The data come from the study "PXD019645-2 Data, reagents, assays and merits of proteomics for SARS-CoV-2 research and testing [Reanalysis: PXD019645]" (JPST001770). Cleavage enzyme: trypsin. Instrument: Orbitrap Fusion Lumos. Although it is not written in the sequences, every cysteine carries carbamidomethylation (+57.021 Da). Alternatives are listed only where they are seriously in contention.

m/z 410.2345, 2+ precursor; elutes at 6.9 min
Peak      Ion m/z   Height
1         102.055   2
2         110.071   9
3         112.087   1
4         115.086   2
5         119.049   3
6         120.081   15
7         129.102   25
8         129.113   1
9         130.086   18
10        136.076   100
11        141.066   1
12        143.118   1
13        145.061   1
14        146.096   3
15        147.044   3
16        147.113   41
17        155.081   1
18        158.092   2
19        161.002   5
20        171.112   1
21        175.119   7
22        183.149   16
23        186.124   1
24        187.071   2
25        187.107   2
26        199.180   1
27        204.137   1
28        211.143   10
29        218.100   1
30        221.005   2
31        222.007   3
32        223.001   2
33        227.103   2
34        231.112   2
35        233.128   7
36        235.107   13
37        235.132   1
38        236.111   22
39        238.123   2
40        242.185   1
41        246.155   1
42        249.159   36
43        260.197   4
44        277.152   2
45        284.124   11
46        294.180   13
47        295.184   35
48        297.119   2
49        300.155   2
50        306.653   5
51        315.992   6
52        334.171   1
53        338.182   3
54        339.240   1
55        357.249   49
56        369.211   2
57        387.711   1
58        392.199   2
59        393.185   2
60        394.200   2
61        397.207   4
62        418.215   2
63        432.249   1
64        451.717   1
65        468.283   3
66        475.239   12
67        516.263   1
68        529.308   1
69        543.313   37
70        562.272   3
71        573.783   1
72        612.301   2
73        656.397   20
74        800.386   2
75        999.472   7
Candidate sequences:
#1 YLGEPIK - confident, 99%
Chemical formula: C39H62N8O11 | Calculated monoisotopic mass: 818.4538 Da | Mass error: +0.8 ppm | Matched intensity: 63% | Cleavages seen: 5 of 6 | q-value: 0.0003
Matched peaks: 102.055 = imm(E) | 129.102 = y1-H2O+ | 130.086 = y1-NH3+ | 136.076 = imm(Y) | 143.118 = internal LG-CO | 147.113 = y1+ | 171.112 = internal LG | 183.149 = internal PI-CO | 187.071 = internal GE | 211.143 = internal PI | 227.103 = internal EP | 242.185 = y2-H2O+ | 249.159 = a2+ | 260.197 = y2+ | 277.152 = b2+ | 284.124 = internal GEP | 300.155 = internal LGE | 339.240 = y3-H2O+ | 357.249 = y3+ | 397.207 = internal LGEP | 468.283 = y4-H2O+ | 543.313 = y5+ | 656.397 = y6+